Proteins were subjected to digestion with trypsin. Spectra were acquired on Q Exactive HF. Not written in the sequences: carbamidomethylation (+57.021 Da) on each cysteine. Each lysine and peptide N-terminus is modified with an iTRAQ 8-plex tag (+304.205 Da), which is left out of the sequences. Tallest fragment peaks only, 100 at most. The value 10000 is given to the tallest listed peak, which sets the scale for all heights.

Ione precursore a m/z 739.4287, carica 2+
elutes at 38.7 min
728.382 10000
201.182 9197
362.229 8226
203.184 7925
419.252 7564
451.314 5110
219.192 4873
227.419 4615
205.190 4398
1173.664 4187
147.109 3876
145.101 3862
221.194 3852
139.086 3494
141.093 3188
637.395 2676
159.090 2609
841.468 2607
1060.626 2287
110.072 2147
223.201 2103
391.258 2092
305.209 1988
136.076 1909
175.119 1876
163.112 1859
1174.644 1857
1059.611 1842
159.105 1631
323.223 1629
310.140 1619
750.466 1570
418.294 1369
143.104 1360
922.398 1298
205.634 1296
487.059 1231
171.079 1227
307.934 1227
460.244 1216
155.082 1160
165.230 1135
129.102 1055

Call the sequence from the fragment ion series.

Precursor neutral mass is 1476.843 Da (m/z 739.4287, charge state 2+).

y ions: C-terminus first, starting mass water plus a proton (19.018):
y1 451.314: +432.296 = K(+304.21)
y2 637.395: +186.081 = W
y3 750.466: +113.071 = L/I
y? 1059.611: +309.145 = an unresolved gap
Gap between the last y ion and the whole peptide (MH+): 418.24 = a gap consistent with N, or G + G, after taking off the terminal +304.21

b ions, from the N-terminus, starting at a proton (1.007):
b1 362.229: +361.222 = G with the terminal +304.21
b2 419.252: +57.023 = G
b? 728.382: +309.130 = an unresolved gap
b? 841.468: +113.086 = L/I
Between the last b ion and the whole peptide (MH+ - H2O): 618.37 = tentatively K(+304.21) + W, order unknown

Result: GG<309.130>LWK, incomplete where a mass is shown. L stands for leucine or isoleucine, which have the same mass.

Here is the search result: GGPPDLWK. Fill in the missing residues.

309.130 = PPD (calculated 309.132)
The peptide's calculated mass is 1476.855 Da.

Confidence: 98%
Fragment ions: b5 728.382 | b1 362.229 | b2 419.252 | y1 451.314 | y2 637.395 | immonium W 159.090 | b6 841.468 | a2 391.258 | intact tag 305.209 | y6 1059.611 | PPD internal 310.140 | y3 750.466